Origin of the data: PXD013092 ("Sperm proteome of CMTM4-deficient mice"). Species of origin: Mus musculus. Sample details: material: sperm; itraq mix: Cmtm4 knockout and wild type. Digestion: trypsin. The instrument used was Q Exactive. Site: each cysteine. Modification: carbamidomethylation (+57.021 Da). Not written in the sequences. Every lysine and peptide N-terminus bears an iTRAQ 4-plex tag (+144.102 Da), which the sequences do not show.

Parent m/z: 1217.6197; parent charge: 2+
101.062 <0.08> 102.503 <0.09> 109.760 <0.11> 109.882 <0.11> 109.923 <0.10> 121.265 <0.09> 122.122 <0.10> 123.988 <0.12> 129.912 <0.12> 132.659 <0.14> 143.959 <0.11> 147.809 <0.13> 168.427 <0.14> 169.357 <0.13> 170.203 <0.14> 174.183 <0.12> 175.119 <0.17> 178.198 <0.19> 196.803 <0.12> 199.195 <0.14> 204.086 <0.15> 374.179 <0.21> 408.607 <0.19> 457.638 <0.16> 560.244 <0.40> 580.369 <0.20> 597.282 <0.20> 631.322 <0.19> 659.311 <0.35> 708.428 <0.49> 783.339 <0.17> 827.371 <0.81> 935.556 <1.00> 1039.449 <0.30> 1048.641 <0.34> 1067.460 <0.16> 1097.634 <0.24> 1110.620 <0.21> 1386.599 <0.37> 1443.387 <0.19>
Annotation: 175.119 -> y1 | 597.282 -> y4 | 827.371 -> y6 | 1039.449 -> y8 | 1386.599 -> y11 | 580.369 -> b2 | 708.428 -> b3 | 935.556 -> b5 | 1048.641 -> b6
Interpretation: KYQLNLPSYPDTECVYR 99%
Mods: only the fixed ones; Precursor error: +0.3 ppm; Intensity explained: 44%; Protein: NAD(P)H-hydrate epimerase (Naxe, Q8K4Z3); Organism: Mus musculus; Order not fixed by the main ion series: K1-Y2, L4-N5, P7-Y9, P10-D11, T12-E13, C14-Y16